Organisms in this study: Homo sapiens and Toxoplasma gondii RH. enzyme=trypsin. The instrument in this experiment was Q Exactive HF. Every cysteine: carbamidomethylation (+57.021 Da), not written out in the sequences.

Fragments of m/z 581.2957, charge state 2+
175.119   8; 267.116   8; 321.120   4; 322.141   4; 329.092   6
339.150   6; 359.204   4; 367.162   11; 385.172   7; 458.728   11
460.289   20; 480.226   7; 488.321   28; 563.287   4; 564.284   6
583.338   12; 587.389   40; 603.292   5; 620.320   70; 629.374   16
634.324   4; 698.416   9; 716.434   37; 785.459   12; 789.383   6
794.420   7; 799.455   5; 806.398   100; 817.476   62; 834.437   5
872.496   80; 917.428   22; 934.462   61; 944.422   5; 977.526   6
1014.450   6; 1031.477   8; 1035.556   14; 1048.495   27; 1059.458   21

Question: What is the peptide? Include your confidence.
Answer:
- LNQWCSVVR	99%

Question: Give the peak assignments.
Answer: 806.398 [y6] | 620.320 [y5] | 934.462 [y7] | 1048.495 [y8] | 917.428 [y7-NH3] | 460.289 [y4] | 458.728 [y7-H2O++] | 1031.477 [y8-NH3] | 175.119 [y1] | 603.292 [y5-NH3]

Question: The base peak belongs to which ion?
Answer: What appears at m/z 806.398 is y6, namely the last 6 residues (WCSVVR), charge 1+.

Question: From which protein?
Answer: proline--tRNA ligase (TGVEG_219850, A0A125YZ49, Toxoplasma gondii), residues 462 to 470 (shared; other genes: 1).

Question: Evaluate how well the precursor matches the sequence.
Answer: Since the calculated m/z is 581.2953, the error works out to +0.7 ppm.

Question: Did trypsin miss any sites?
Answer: No.